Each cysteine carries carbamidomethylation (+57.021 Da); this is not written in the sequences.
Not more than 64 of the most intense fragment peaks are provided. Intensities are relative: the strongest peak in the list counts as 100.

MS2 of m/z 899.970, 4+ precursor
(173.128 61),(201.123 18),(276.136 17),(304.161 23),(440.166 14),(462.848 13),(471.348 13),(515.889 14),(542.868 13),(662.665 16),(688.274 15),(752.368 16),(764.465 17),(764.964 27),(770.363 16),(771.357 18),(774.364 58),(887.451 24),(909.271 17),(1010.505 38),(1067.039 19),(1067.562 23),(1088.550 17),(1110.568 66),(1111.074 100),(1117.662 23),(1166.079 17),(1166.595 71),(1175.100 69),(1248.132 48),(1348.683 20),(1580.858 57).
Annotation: y2 +ER at 304.161, y6 at 774.364, y7 +L at 887.451, y13 at 1580.858, y17++ at 1010.505, y18++ +I at 1067.039, y19++ +S at 1110.568, y21++ +FQ at 1248.132, b2 +SI at 201.123, y20-NH3++ at 1166.079, b8-H2O at 770.363, b8-NH3 at 771.357, a2 at 173.128, int(NGMH) at 440.166, y19++ 13C at 1111.074
Best hit: SITNDSAVLSLFQSINGMHPQLLELLNQLDER isolated at M+1, 0.90
Formula: C156H255N43O52S
Calculated monoisotopic mass: 3594.8352 Da
Intensity explained: 59%
Cleavages seen: 9 of 31
Taxon: Homo sapiens

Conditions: Sample: Homo sapiens. Proteins were subjected to digestion with trypsin. Fragmentation | HCD.